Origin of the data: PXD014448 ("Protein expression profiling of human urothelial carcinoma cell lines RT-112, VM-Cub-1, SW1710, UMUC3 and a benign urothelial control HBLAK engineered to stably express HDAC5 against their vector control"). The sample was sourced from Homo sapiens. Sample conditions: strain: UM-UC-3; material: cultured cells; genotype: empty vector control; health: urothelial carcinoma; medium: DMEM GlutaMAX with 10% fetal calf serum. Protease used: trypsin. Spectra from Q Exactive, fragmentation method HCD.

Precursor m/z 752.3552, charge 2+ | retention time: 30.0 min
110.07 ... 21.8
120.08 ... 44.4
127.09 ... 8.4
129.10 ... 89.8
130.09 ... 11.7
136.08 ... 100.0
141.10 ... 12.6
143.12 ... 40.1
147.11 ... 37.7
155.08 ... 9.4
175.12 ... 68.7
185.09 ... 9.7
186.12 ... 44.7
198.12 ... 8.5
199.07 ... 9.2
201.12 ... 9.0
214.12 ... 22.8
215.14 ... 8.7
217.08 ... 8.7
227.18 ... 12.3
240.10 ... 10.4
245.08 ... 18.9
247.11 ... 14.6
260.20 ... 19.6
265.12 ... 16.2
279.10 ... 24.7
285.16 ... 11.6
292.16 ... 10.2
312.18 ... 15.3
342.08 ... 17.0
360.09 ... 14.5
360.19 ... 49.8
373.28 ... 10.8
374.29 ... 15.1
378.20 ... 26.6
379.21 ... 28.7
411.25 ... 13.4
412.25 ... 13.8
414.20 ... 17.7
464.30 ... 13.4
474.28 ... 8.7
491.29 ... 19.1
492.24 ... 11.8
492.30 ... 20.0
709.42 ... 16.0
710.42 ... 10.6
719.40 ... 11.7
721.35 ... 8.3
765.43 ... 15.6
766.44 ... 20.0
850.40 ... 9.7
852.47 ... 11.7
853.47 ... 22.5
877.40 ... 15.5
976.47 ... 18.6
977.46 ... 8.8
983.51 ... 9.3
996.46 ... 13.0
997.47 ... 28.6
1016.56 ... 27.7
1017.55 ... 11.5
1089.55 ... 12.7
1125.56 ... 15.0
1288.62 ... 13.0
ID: C(+39.99)SEQPSISDIKEK, probability 0.40
Neutral mass: 1502.696 Da
Fragment assignments:
129.10 → y1-H2O+
147.11 → y1+
1016.56 → y9+
342.08 → b3-H2O+
360.09 → b3+
130.09 → y1-NH3+
719.40 → y6+